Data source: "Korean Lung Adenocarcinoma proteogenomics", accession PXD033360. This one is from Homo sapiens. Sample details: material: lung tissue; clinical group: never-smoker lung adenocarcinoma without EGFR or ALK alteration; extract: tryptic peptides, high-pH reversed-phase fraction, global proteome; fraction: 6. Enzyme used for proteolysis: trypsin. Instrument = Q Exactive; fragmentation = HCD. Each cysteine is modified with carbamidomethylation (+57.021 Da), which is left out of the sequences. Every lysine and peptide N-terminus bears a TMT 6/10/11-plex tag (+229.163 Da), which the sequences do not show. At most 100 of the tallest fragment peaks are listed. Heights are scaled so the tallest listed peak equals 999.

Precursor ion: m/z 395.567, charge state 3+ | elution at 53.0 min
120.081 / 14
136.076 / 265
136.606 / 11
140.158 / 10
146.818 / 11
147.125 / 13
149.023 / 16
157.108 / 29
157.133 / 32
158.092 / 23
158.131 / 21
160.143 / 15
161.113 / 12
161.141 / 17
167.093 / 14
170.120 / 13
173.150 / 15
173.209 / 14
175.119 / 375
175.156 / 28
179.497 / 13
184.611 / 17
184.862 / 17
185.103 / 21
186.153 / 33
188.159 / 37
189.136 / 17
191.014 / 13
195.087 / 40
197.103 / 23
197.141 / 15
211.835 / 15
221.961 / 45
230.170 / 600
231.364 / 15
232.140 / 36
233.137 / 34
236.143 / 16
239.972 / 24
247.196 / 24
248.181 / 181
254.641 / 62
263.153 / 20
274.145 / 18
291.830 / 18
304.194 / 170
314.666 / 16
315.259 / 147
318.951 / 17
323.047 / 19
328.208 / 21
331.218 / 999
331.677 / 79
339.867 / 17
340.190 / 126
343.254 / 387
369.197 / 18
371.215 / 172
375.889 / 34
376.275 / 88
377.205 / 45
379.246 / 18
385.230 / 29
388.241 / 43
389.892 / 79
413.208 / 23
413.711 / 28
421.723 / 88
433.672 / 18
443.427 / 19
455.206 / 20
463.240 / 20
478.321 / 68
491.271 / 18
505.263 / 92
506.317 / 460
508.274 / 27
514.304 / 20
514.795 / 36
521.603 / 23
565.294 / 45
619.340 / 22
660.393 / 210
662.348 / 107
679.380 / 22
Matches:
#1 IYPGHGRR | high, 99%
Theoretical neutral mass: 1183.6777 Da | Share of listed intensity explained: 75% | Source protein: Large ribosomal subunit protein eL24 (RPL24, P83731) | Location: 13-20 | Species: Homo sapiens
Fragment annotation: immonium Y (136.08) | y1-H2O (157.11) | y1-NH3 (158.09) | internal GH-CO (167.09) | y1 (175.12) | internal GH (195.09) | tag ion (230.17) | y4-NH3 2+ (254.64) | y4 2+ (263.15) | a1 (315.26) | y2 (331.22) | y6-NH3 2+ (331.68) | y6 2+ (340.19) | b1 (343.25) | y3-NH3 (371.22) | y3 (388.24) | prec-NH3 3+ (389.89) | y7-NH3 2+ (413.21) | y7 2+ (421.72) | internal YPGH (455.21) | a2 (478.32) | internal PGHGR (505.26) | b2 (506.32) | y4-NH3 (508.27) | y5-NH3 (565.29) | b4 (660.39) | y6-NH3 (662.35) | y6 (679.38)